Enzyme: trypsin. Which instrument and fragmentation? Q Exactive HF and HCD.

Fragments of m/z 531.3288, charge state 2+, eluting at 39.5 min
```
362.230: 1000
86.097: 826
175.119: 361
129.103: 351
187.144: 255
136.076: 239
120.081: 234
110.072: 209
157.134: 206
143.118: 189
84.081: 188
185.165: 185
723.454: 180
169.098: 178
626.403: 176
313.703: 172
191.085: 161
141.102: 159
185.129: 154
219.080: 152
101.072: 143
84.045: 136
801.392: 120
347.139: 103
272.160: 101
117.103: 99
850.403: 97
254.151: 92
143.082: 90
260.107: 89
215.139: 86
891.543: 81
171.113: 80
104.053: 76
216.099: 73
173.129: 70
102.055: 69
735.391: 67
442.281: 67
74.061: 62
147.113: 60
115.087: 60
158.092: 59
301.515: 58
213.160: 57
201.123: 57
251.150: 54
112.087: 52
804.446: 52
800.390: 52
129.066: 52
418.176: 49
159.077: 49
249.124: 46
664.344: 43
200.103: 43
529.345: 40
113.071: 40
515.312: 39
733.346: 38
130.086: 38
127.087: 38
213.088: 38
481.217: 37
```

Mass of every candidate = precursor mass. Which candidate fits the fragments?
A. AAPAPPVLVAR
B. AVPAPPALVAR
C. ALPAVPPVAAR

The answer is B.

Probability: 0.99
Peak identities:
mz,ion
86.10,imm. L/I
112.09,imm. R-NH3
143.12,a2
158.09,y1-NH3
171.11,b2
175.12,y1
313.70,y6²⁺
362.23,y7²⁺
529.35,y5
626.40,y6
723.45,y7
891.54,y9